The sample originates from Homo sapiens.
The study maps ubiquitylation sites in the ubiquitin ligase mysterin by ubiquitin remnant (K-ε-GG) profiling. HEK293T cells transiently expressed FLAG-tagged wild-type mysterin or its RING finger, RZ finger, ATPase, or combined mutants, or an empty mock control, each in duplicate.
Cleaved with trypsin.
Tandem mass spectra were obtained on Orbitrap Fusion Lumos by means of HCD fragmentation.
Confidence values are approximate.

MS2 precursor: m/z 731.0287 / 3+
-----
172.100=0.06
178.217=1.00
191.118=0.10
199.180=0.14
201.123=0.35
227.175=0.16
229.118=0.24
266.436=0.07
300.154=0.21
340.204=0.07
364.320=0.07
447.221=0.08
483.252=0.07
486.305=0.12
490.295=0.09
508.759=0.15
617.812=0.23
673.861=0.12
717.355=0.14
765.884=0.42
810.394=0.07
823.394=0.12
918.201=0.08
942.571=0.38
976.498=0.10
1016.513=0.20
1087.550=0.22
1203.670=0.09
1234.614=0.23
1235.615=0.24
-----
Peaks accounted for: 490.295 y_4, 942.571 y_7 +PLK(+114.04), 717.355 y_11^2+, 765.884 y_12^2+ +P, 823.394 y_13^2+ +D, 229.118 b_2 +DL, 300.154 b_3 +A, 447.221 b_4 +F, 201.123 a_2
Best hit: DLAFVDPDDC(+57.02)TPLK(+114.04)TITR
ID confidence: 0.99
Mods: carbamidomethylation on C10 and a diglycine remnant of ubiquitin on K14
Calculated monoisotopic mass: 2190.0627 Da
Precursor mass error: +0.7 ppm
Backbone bonds with an ion: 8 of 17
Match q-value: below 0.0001
From protein: Metal transporter CNNM4 (CNNM4, Q6P4Q7)
Location: 426-443
Organism: Homo sapiens
Neutral mass: 2190.064 Da
Order taken from the database: D1-L2, D8-T11, P12-K14, T15-R18